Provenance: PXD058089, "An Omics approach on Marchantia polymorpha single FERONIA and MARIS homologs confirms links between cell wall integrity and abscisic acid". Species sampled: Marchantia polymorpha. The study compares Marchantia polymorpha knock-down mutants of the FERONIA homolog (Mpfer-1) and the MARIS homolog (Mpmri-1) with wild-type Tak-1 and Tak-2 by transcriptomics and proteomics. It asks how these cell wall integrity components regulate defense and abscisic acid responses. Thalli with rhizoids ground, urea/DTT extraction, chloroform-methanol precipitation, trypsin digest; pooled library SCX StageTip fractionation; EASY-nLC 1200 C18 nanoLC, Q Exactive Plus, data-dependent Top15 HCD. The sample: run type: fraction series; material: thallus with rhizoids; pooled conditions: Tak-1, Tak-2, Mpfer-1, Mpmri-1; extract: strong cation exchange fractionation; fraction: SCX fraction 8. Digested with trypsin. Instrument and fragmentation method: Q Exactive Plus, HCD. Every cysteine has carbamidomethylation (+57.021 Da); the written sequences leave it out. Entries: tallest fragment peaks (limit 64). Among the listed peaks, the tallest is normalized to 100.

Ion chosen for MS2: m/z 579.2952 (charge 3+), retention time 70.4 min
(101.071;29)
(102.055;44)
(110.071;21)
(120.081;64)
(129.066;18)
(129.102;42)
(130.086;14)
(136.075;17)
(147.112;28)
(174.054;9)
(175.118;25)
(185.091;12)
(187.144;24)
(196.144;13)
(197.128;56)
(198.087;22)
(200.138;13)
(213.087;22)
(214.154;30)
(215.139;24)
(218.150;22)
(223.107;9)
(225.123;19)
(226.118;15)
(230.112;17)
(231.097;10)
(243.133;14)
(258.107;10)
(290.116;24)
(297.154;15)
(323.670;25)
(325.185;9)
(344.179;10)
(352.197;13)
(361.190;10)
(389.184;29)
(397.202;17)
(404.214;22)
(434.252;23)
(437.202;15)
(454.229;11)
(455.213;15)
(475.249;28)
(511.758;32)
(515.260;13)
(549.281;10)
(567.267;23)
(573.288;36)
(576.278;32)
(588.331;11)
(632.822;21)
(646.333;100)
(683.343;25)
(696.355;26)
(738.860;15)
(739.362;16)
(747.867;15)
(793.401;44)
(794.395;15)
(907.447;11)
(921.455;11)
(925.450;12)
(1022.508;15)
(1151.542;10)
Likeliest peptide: QLETLETQFPDKMR [confident]
Modifications: none
Molecular formula: C75H122N20O25S
Calculated monoisotopic mass: 1734.8611 Da
Error: +1.6 ppm
Explained intensity: 66%
Cleavages seen: 11 of 13
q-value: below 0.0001
Organism: Marchantia polymorpha
Measured neutral mass: 1734.864 Da
Identified fragments: y5 at 646.333, imm F at 120.081, internal-TL-H2O at 197.128, imm E at 102.055, y6 at 793.401, p-H2O+++ at 573.288, y9++ at 576.278, y8++ at 511.758, a2 at 214.154, a1 at 101.071, b6-H2O at 696.355, y11++ at 683.343, y5++ at 323.670, y1 at 175.118, internal-TL at 215.139, internal-TL-CO at 187.144, y3 at 434.252, y9-H2O++ at 567.267, internal-PD at 213.087, y10++ at 632.822, b2-NH3 at 225.123, y6++ at 397.202, internal-TQ at 230.112, y12-NH3++ at 739.362, y12++ at 747.867, b4-NH3 at 455.213, y8 at 1022.508, y12-H2O++ at 738.860, internal-LE at 243.133, b8-H2O at 925.450, internal-PD-CO at 185.091, y7 at 921.455, b4-H2O at 454.229, y9 at 1151.542, y4 at 549.281, internal-ET at 231.097, internal-LET at 344.179